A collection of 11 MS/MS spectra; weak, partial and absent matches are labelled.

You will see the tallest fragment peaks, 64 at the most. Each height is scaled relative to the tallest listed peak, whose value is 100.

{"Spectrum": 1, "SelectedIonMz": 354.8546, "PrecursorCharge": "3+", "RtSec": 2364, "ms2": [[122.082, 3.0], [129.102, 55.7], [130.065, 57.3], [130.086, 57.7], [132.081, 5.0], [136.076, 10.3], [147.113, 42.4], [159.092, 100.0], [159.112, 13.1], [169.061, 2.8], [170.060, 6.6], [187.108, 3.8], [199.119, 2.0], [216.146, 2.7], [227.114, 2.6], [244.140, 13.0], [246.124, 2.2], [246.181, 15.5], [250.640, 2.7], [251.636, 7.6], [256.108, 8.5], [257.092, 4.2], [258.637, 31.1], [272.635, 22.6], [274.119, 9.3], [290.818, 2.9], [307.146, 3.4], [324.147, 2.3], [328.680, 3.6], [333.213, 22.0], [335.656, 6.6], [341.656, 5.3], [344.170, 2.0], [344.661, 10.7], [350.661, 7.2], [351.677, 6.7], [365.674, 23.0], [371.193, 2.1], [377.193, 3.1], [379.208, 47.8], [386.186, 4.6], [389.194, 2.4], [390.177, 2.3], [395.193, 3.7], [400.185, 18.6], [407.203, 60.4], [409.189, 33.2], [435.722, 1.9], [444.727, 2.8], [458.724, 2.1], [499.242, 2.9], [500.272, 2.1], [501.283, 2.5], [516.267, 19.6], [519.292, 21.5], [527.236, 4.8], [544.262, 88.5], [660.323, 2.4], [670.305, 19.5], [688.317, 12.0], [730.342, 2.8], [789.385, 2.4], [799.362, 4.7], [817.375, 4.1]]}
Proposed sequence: RSYHWSVK (confidence 0.99)
Mods: none
Error: +1.2 ppm
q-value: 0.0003
Neutral mass: 1061.542 Da
Cleavage: one end was not made by the enzyme
Order not fixed by the main ion series: R1-S2
Peak identities: y1 +K = 147.11 | y2 +V = 246.18 | y3 +S = 333.21 | y4 +W = 519.29 | y5++ +H = 328.68 | b2 +RS = 244.14 | b3 +Y = 407.20 | b4 +H = 544.26 | b4++ = 272.64 | b5 +W = 730.34 | b5++ = 365.67 | b6 +S = 817.38 | b6++ = 409.19 | b7++ +V = 458.72 | y1-H2O = 129.10 | y1-NH3 = 130.09 | y4-H2O = 501.28 | y4-NH3++ = 251.64 | b2-NH3 = 227.11 | b3-H2O = 389.19 | b3-NH3 = 390.18 | b4-NH3 = 527.24 | b6-H2O = 799.36 | b6-H2O++ = 400.19 | a2 = 216.15 | a3 = 379.21 | a4 = 516.27 | int. SV-CO = 159.11 | int. SV = 187.11 | int. WS-CO = 246.12 | int. WS-H2O = 256.11 | int. WS = 274.12 | int. HW = 324.15 | Imm-Y = 136.08 | Imm-W = 159.09

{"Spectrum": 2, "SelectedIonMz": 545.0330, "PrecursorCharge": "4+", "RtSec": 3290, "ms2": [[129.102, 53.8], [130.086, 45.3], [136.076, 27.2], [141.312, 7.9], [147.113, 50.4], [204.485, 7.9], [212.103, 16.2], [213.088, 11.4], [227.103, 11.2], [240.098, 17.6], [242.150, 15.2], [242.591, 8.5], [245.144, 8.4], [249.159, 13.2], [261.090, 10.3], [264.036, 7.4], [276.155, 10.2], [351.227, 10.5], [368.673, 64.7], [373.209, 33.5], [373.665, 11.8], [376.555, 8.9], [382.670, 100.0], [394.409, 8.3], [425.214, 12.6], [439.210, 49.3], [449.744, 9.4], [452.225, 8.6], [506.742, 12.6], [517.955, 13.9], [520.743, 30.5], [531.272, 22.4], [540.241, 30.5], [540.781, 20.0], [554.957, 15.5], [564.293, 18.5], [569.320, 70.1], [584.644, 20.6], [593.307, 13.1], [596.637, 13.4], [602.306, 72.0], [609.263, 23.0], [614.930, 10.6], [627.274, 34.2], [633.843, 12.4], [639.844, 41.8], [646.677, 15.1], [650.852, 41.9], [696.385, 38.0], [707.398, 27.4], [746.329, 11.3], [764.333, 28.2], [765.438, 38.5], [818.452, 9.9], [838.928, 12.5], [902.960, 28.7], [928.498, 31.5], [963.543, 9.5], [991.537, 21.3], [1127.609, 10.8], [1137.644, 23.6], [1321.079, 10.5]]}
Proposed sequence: QESVNS[-18.0106]HIYPAIRNVNPEK (confidence 0.40) or QES[-18.0106]VNSHIYPAIRNVNPEK (confidence 0.25) or QE[-18.0106]SVNSHIYPAIRNVNPEK (confidence 0.20)
The peaks do not settle the modification site.
Neutral mass: 2176.103 Da
Peak identities, assuming the first: y1 +K = 147.11 | y2 +E = 276.16 | y3 +P = 373.21 | y10 = 1137.64 | y10++ = 569.32 | y11++ +Y = 650.85 | y12++ +I = 707.40 | b6 = 627.27 | b7 +H = 764.33 | b7++ = 382.67 | b8++ +I = 439.21 | b9++ +Y = 520.74 | b14+++ = 531.27 | b15+++ +V = 564.29 | b16++ +N = 902.96 | b16+++ = 602.31 | y1-H2O = 129.10 | y1-NH3 = 130.09 | b2-H2O = 240.10 | b5-H2O = 540.24 | b6-H2O = 609.26 | b7-H2O = 746.33 | b7-H2O++ = 373.67 | precursor-NH3++++ = 540.78 | int. NP = 212.10 | int. PE = 227.10 | int. NVNP = 425.21 | Imm-Y = 136.08

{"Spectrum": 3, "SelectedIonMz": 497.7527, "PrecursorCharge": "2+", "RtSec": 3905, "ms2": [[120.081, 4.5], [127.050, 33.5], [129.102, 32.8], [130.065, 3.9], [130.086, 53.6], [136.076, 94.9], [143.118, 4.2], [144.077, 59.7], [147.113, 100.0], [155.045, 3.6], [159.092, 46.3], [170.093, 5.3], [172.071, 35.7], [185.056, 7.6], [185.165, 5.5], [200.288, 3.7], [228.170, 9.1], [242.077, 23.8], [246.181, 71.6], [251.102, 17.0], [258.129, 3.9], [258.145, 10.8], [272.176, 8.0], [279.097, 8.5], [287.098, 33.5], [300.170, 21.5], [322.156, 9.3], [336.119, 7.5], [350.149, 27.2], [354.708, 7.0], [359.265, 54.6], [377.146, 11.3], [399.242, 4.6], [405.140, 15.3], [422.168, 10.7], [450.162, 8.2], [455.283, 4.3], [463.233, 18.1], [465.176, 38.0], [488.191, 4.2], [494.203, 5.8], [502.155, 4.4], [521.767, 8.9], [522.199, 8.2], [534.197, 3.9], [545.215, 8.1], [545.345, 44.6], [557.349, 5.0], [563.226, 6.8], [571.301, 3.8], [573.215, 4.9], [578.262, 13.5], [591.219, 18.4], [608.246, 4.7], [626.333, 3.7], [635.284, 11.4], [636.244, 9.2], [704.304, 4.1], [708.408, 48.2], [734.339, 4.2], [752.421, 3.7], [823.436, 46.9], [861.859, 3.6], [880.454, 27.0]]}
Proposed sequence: [+57.0215]-GGDYWLVK (confidence 0.85)
Mods: carbamidomethylation on the N-terminus
Error: -1.1 ppm
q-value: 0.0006
Neutral mass: 993.491 Da
Order not fixed by the main ion series: none
Peak identities: y1 +K = 147.11 | y2 +V = 246.18 | y3 +L = 359.27 | y4 +W = 545.35 | y5 +Y = 708.41 | y5++ = 354.71 | y6 +D = 823.44 | y7 +G = 880.45 | b2 +[+57.0215]-GG = 172.07 | b3 +D = 287.10 | b4 +Y = 450.16 | b5 +W = 636.24 | y1-H2O = 129.10 | y1-NH3 = 130.09 | y2-H2O = 228.17 | a2 = 144.08 | a4 = 422.17 | a5 = 608.25 | int. DY-CO = 251.10 | int. WL-CO = 272.18 | int. DY = 279.10 | int. WL = 300.17 | int. YW-CO = 322.16 | int. GDY = 336.12 | int. YW = 350.15 | int. WLV = 399.24 | int. YWL = 463.23 | int. DYW = 465.18 | int. GDYW = 522.20 | int. DYWL = 578.26 | Imm-Y = 136.08 | Imm-W = 159.09

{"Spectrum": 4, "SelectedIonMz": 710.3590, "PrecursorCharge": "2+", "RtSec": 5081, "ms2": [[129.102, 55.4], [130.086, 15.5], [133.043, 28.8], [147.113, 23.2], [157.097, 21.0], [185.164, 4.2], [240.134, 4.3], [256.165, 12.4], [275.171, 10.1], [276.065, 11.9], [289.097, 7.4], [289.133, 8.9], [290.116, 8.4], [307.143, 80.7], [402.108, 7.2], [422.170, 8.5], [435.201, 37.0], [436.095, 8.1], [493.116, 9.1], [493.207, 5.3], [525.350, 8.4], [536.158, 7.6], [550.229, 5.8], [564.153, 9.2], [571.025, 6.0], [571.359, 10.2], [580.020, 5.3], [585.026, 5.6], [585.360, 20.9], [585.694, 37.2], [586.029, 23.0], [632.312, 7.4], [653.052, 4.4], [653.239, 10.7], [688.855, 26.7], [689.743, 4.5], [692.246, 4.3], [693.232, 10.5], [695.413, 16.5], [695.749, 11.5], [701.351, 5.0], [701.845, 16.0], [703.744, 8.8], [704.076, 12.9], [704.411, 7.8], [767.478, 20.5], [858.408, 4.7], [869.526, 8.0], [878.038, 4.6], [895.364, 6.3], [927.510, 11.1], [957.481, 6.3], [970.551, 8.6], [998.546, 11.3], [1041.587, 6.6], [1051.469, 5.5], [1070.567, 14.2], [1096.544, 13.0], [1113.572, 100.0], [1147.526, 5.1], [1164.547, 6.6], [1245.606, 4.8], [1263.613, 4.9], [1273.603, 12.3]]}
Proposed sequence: [+43.0058]-IVLRLEC[+57.0215]ADC[+57.0215]K (confidence 0.85)
Mods: carbamylation on the N-terminus, carbamidomethylation on C7 and carbamidomethylation on C10
Error: +1.7 ppm
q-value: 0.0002
Neutral mass: 1418.703 Da
Order not fixed by the main ion series: L5-E6
Peak identities: y1 +K = 147.11 | y2 +C[+57.0215] = 307.14 | y3 +D = 422.17 | y4 +A = 493.21 | y5 +C[+57.0215] = 653.24 | y7 +LE = 895.36 | y8 +R = 1051.47 | y9 +L = 1164.55 | y10 +V = 1263.61 | y10++ = 632.31 | b1 +[+43.0058]-I = 157.10 | b2 +V = 256.17 | b4 +LR = 525.35 | b6 +LE = 767.48 | b7 +C[+57.0215] = 927.51 | b8 +A = 998.55 | b9 +D = 1113.57 | b10 +C[+57.0215] = 1273.60 | y1-NH3 = 130.09 | y2-H2O = 289.13 | y2-NH3 = 290.12 | y9-NH3 = 1147.53 | y10-H2O = 1245.61 | b9-NH3 = 1096.54 | a1 = 129.10 | a8 = 970.55 | precursor-H2O++ = 701.35 | precursor-NH3++ = 701.85 | int. DC[+57.0215] = 276.07 | Imm-C(cam) = 133.04

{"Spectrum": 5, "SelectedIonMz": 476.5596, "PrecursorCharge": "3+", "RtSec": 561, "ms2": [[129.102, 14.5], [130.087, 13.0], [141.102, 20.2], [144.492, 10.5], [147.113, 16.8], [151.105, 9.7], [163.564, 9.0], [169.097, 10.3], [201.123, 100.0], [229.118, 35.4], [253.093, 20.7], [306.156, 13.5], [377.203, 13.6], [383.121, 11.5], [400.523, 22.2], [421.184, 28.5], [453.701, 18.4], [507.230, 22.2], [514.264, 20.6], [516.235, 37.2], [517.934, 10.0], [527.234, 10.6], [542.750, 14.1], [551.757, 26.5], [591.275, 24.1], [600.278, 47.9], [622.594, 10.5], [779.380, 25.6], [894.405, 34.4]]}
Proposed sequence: VEPAHN[+0.9840]HQHTEK (confidence 0.98)
Mods: deamidation on N6
Error: -1.4 ppm
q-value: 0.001
Neutral mass: 1426.657 Da
Order not fixed by the main ion series: V1-E2, H7-Q8, T10-E11
Peak identities: y1 +K = 147.11 | y3 +TE = 377.20 | y4 +H = 514.26 | y6 +HQ = 779.38 | y7 +N[+0.9840] = 894.41 | y8++ +H = 516.24 | y9++ +A = 551.76 | y10++ +P = 600.28 | y10+++ = 400.52 | b2 +VE = 229.12 | y1-H2O = 129.10 | y1-NH3 = 130.09 | y8-H2O++ = 507.23 | y9-H2O++ = 542.75 | y10-H2O++ = 591.28 | a2 = 201.12 | int. PA-CO = 141.10 | int. PA = 169.10 | int. HN[+0.9840] = 253.09 | int. PAH = 306.16 | int. PAHN[+0.9840] = 421.18

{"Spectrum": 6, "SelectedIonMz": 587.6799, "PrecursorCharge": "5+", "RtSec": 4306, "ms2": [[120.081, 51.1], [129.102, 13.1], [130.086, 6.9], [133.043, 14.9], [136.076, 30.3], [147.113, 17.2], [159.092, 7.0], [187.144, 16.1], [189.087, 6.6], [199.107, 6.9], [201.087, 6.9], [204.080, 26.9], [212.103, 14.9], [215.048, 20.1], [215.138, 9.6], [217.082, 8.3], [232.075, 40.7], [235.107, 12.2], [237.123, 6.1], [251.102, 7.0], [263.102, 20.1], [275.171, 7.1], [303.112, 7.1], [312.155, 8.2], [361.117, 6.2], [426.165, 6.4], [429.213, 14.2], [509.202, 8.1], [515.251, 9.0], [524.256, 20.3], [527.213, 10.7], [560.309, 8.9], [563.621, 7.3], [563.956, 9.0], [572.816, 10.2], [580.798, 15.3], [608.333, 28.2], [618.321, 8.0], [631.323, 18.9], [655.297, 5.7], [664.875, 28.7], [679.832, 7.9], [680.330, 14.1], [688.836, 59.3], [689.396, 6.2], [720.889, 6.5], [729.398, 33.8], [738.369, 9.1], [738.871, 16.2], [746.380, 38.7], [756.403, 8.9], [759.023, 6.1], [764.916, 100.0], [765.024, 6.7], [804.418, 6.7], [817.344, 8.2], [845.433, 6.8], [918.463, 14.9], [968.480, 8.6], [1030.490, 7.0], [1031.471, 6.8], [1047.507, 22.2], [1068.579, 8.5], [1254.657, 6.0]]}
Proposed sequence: FDYTLTARPC[+57.0215]C[+57.0215]AVDTIENDEERKK via the M+3 peak (confidence 0.99)
Mods: carbamidomethylation on C10 and carbamidomethylation on C11
Neutral mass: 2933.363 Da (M+3 peak)
Order not fixed by the main ion series: F1-D2, L5-R8, P9-A12, E20-K23
Peak identities: y1 +K = 147.11 | y5 = 689.40 | y6 +D = 804.42 | y7 +N = 918.46 | y8 +E = 1047.51 | y8++ = 524.26 | y9++ +I = 580.80 | y10++ +T = 631.32 | y11++ +D = 688.84 | y12++ +V = 738.37 | y16+++ = 655.30 | b2 +FD = 263.10 | b3 +Y = 426.17 | b4 +T = 527.21 | b8 = 968.48 | y1-H2O = 129.10 | y1-NH3 = 130.09 | y8-H2O++ = 515.25 | y11-H2O++ = 679.83 | b4-H2O = 509.20 | a2 = 235.11 | Imm-F = 120.08 | Imm-C(cam) = 133.04 | Imm-Y = 136.08 | y11-H2O++ isotope = 680.33 | y12++ isotope = 738.87

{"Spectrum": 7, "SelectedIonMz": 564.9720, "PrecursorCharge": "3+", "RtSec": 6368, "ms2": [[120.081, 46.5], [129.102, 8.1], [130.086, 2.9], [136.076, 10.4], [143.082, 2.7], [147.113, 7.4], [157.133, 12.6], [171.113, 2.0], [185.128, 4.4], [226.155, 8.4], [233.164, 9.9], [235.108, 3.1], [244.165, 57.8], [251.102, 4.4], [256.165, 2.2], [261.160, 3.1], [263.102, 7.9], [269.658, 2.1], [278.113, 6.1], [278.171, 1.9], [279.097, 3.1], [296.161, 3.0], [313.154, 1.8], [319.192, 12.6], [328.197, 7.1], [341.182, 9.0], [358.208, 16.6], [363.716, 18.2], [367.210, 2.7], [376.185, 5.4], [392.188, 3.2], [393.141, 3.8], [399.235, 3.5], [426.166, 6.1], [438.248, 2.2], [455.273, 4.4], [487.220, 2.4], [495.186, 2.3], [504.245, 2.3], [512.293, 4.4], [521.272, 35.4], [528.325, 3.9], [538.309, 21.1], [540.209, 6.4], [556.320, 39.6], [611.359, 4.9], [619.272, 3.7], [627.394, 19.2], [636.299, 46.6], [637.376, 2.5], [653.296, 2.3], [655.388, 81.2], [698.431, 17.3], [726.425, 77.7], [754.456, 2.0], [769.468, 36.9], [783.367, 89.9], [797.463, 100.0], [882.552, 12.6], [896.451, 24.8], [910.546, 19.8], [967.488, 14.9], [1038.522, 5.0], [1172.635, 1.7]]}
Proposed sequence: [+43.0058]-LRAATVAALFDYNPK (confidence 0.85)
Mods: carbamylation on the N-terminus
Error: -3.1 ppm
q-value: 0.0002
Neutral mass: 1691.894 Da
Order not fixed by the main ion series: L1-A4
Peak identities: y1 +K = 147.11 | y2 +P = 244.17 | y3 +N = 358.21 | y4 +Y = 521.27 | y5 +D = 636.30 | y6 +F = 783.37 | y6++ = 392.19 | y7 +L = 896.45 | y8 +A = 967.49 | y9 +A = 1038.52 | b4 = 455.27 | b5 +T = 556.32 | b6 +V = 655.39 | b6++ = 328.20 | b7 +A = 726.43 | b7++ = 363.72 | b8 +A = 797.46 | b8++ = 399.24 | b9 +L = 910.55 | b11 +FD = 1172.64 | y1-NH3 = 130.09 | y2-H2O = 226.16 | y3-NH3 = 341.18 | y4-NH3 = 504.25 | y5-NH3 = 619.27 | b3-NH3 = 367.21 | b4-NH3 = 438.25 | b5-H2O = 538.31 | b5-H2O++ = 269.66 | b6-H2O = 637.38 | b6-H2O++ = 319.19 | a1 = 129.10 | a5 = 528.33 | a6 = 627.39 | a7 = 698.43 | a8 = 769.47 | a9 = 882.55 | int. AA = 143.08 | int. AL-CO = 157.13 | int. VA = 171.11 | int. AL = 185.13 | int. LF-CO = 233.16 | int. FD-CO = 235.11 | int. DY-CO = 251.10 | int. AAL = 256.17 | int. LF = 261.16 | int. FD = 263.10 | int. YN = 278.11 | int. DY = 279.10 | int. LFD = 376.19 | int. DYN = 393.14 | int. FDY = 426.17 | int. FDYN = 540.21 | Imm-F = 120.08 | Imm-Y = 136.08

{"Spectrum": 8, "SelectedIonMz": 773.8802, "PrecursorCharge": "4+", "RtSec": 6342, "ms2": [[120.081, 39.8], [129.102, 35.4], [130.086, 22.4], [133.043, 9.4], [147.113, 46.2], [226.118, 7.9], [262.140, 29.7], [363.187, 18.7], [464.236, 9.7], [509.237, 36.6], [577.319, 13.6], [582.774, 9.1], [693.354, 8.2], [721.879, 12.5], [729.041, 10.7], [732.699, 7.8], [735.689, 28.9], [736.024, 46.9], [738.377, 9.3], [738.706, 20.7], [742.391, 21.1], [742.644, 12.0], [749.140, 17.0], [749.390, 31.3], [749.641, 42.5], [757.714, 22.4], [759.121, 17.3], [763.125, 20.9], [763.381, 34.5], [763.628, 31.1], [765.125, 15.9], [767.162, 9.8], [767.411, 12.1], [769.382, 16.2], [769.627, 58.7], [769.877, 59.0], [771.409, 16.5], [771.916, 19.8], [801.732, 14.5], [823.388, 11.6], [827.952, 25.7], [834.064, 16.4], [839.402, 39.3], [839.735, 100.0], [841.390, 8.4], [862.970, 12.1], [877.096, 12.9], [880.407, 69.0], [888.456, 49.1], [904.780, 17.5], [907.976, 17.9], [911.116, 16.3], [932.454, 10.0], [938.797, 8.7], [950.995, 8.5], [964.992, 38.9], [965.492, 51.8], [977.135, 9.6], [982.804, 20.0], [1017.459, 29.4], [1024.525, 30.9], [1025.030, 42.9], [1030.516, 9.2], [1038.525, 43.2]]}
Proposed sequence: [+43.0058]-FRLIAEDVQGRNVLC[+57.0215]NFHGMDLTTDK (confidence 0.65)
Neutral mass: 3091.492 Da
Peak identities: y1 +K = 147.11 | y2 +D = 262.14 | y3 +T = 363.19 | y4 +T = 464.24 | y5 +L = 577.32 | y7 +MD = 823.39 | y8 +G = 880.41 | y9 +H = 1017.46 | y9++ = 509.24 | y10++ +F = 582.77 | y19+++ = 735.69 | b7 = 888.46 | b12++ = 721.88 | b13++ +V = 771.41 | b14++ +L = 827.95 | b15++ +C[+57.0215] = 907.98 | b16++ +N = 964.99 | b17++ +F = 1038.53 | b18+++ +H = 738.38 | b21+++ +GMD = 839.40 | b22+++ +L = 877.10 | b25+++ +TTD = 982.80 | y1-H2O = 129.10 | y1-NH3 = 130.09 | precursor-H2O++++ = 769.38 | precursor-NH3++++ = 769.63 | Imm-F = 120.08 | Imm-C(cam) = 133.04 | y19+++ isotope = 736.02 | b18+++ isotope = 738.71 | precursor-NH3++++ isotope = 769.88 | b13++ isotope = 771.92 | b21+++ isotope = 839.74 | b16++ isotope = 965.49

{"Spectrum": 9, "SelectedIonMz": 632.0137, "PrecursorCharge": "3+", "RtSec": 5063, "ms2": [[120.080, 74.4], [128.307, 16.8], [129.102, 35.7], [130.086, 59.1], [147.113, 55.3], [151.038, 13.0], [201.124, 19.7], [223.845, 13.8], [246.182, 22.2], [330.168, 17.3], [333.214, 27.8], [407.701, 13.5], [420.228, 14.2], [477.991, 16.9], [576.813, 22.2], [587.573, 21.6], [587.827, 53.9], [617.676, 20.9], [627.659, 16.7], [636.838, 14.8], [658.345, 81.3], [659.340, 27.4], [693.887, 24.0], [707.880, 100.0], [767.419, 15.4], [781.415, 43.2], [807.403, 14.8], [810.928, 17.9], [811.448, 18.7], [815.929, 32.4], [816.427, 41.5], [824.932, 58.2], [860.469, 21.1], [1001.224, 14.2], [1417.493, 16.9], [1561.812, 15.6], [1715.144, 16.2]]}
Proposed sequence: [+43.0058]-RVAARNQLEAYVFSVK (confidence 0.30)
Neutral mass: 1893.019 Da
Peak identities: y1 +K = 147.11 | y2 +V = 246.18 | y3 +S = 333.21 | b7++ = 420.23 | b10++ +LEA = 576.81 | b11++ +Y = 658.35 | b12++ +V = 707.88 | b13 +F = 1561.81 | b13++ = 781.42 | b14++ +S = 824.93 | y1-H2O = 129.10 | y1-NH3 = 130.09 | b14-H2O++ = 815.93 | b14-NH3++ = 816.43 | Imm-F = 120.08

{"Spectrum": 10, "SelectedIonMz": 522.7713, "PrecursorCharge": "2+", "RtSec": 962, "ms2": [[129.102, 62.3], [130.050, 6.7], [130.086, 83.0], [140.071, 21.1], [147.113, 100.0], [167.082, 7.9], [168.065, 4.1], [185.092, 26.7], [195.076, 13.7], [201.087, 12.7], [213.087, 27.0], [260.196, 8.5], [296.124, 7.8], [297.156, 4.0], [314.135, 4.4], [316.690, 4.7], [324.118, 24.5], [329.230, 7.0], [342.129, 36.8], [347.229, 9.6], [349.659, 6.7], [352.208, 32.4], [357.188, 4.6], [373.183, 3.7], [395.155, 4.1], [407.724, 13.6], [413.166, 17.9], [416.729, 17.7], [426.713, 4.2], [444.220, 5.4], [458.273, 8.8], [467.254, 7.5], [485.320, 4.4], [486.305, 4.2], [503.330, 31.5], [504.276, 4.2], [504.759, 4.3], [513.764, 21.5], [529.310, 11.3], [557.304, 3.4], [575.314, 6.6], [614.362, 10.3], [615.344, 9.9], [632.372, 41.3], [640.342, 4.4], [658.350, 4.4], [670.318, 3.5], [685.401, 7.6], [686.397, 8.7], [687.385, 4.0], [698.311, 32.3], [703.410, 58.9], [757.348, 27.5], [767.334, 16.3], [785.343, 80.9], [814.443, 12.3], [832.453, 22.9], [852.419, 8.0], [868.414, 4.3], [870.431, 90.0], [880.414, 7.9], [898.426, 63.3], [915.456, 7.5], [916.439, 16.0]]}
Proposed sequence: E[-18.0106]TEAERSIK (confidence 0.75) or ET[-18.0106]EAERSIK (confidence 0.10)
The peaks do not settle the modification site.
Neutral mass: 1043.528 Da
Peak identities, assuming the first: y1 +K = 147.11 | y2 +I = 260.20 | y3 +S = 347.23 | y4 +R = 503.33 | y5 +E = 632.37 | y5++ = 316.69 | y6 +A = 703.41 | y6++ = 352.21 | y7 +E = 832.45 | y7++ = 416.73 | y8++ +T = 467.25 | b2 +E[-18.0106]T = 213.09 | b3 +E = 342.13 | b4 +A = 413.17 | b6 +ER = 698.31 | b6++ = 349.66 | b7 +S = 785.34 | b8 +I = 898.43 | y1-H2O = 129.10 | y1-NH3 = 130.09 | y4-H2O = 485.32 | y4-NH3 = 486.31 | y5-H2O = 614.36 | y5-NH3 = 615.34 | y6-H2O = 685.40 | y7-H2O = 814.44 | y7-H2O++ = 407.72 | b2-H2O = 195.08 | b3-H2O = 324.12 | b4-H2O = 395.16 | b7-H2O = 767.33 | b8-H2O = 880.41 | a2 = 185.09 | a3 = 314.14 | a6 = 670.32 | a7 = 757.35 | a8 = 870.43 | precursor-H2O++ = 513.76 | int. EA = 201.09 | int. AER = 357.19 | int. ERS = 373.18 | int. AERS = 444.22

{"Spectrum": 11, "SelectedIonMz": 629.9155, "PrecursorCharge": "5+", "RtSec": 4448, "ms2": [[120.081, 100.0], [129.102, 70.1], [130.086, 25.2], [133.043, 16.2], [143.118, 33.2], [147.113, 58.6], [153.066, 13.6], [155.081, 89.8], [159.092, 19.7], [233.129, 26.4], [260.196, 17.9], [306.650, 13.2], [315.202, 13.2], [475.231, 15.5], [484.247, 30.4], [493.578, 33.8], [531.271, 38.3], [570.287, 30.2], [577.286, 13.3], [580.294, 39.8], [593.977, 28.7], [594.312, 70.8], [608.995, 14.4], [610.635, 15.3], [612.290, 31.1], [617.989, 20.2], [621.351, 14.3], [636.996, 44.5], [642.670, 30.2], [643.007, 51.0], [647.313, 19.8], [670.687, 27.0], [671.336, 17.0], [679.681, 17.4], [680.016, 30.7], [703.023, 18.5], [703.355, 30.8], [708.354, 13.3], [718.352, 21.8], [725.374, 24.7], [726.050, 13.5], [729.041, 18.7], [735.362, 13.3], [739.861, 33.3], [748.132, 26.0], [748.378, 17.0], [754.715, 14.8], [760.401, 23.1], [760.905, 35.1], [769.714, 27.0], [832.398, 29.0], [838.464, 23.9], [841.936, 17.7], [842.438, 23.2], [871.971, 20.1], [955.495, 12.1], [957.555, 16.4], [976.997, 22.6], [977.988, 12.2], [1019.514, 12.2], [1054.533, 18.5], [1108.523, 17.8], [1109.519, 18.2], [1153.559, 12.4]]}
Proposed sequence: AAERRANSNLGNSHIFLGQFENAAEHYK via the M+1 peak (confidence 0.85)
Mods: none
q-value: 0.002
Neutral mass: 3144.541 Da (M+1 peak)
Order not fixed by the main ion series: A1-S13, F20-E21, A24-Y27
Peak identities: y1 +K = 147.11 | y5 = 647.31 | y6 +A = 718.35 | y7 +N = 832.40 | b13++ = 671.34 | b14++ +H = 739.86 | b14+++ = 493.58 | b15+++ +I = 531.27 | b16+++ +F = 580.29 | b17+++ +L = 617.99 | b18+++ +G = 637.00 | b19+++ +Q = 679.68 | y1-H2O = 129.10 | y1-NH3 = 130.09 | Imm-F = 120.08 | b19+++ isotope = 680.02

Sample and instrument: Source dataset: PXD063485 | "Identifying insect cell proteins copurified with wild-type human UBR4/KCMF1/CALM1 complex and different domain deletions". Derived from Trichoplusia ni. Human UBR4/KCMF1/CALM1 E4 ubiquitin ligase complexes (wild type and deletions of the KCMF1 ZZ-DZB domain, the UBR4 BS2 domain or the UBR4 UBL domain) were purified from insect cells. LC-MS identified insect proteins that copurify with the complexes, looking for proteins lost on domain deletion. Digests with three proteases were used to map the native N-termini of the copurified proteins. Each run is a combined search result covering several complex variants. Enzyme: trypsin. MS2 spectra: HCD, acquired on Orbitrap Exploris 480.